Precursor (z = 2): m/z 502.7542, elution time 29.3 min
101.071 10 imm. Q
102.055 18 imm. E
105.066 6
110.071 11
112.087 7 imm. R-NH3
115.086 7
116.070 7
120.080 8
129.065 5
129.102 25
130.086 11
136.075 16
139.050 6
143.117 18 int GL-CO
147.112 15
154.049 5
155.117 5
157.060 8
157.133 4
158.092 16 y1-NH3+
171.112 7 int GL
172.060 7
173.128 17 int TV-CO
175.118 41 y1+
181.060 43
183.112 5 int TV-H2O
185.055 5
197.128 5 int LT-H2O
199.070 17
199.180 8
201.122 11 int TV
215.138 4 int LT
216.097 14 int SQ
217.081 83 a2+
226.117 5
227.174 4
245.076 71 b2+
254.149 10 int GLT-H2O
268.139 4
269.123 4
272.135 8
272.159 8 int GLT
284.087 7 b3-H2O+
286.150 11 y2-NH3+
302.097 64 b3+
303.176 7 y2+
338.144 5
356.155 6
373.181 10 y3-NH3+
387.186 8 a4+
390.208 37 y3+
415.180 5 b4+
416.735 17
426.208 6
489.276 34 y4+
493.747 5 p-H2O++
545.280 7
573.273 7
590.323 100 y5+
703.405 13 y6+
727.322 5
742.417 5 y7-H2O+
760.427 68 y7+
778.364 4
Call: DEGLTVSQR [high, 99%]
Modifications: none
Elemental formula: C40H69N13O17
Calculated monoisotopic mass: 1003.4934 Da
Matched intensity: 70%
Bonds covered: 7 of 8
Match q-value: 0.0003
From protein: Uncharacterized protein (Bma-gei-15, A0A7I4KIW4)
Protein positions: 598-606
Protein's organism: Brugia malayi
Neutral mass: 1003.494 Da
Residues the ladder does not order: D1-E2

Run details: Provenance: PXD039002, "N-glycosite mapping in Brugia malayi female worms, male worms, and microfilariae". Sampled organism(s): Brugia malayi. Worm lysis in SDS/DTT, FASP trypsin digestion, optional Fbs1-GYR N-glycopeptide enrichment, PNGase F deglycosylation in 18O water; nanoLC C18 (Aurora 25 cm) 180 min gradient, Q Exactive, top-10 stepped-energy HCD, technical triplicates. The sample: material: microfilariae; time: microfilariae; treatment: PNGase F deglycosylation in 18O water; extract: total tryptic peptides (no enrichment). The peptides result from digestion with trypsin. The instrument was Q Exactive, and the fragmentation method was HCD.